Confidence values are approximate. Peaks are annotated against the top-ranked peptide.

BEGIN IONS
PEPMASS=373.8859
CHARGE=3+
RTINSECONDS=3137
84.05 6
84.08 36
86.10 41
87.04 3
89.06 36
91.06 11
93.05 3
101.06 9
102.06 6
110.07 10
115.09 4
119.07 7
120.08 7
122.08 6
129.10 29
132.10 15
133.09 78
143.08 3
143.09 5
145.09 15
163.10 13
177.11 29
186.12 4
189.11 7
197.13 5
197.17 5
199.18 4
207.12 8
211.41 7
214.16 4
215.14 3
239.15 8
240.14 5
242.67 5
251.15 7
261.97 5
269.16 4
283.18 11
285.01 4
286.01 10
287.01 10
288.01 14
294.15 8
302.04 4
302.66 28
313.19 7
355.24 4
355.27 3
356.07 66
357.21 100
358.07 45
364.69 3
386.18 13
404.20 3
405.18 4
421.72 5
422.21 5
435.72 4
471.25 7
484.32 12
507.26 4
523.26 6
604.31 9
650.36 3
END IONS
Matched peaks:
  84.05 E-H2O immonium
  84.08 K-NH3 immonium
  86.10 L/I immonium
  102.06 E immonium
  294.15 y2
  355.27 b3
  404.20 y3-H2O
  405.18 y3-NH3
  422.21 y3
  523.26 y4
Leading candidate: KLLELTQKM[+15.9949]
Reliability: 0.90
Molecular formula: C49H90N12O15S
Backbone bonds with an ion: 4 of 8
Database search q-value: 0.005
Protein: Transport and Golgi organization protein 1 homolog (MIA3, Q5JRA6)
Precursor neutral mass: 1118.636 Da
Residues whose order the peaks leave open: K1-L3, E4-L5, K8-M9

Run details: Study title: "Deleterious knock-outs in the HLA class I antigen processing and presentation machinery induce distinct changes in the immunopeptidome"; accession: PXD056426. The sample is from Homo sapiens. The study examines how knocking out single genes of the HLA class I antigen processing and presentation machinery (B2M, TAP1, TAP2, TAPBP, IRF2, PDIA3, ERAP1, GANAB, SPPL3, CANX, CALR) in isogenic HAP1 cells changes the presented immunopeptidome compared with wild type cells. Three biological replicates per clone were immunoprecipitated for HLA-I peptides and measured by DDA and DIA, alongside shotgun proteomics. Sample details: strain: HAP1; material: cultured cells; extract: HLA class I immunopeptides (W6/32 immunoprecipitation). The peptides were not produced by a protease digestion step. Acquisition: HCD on Q Exactive HF.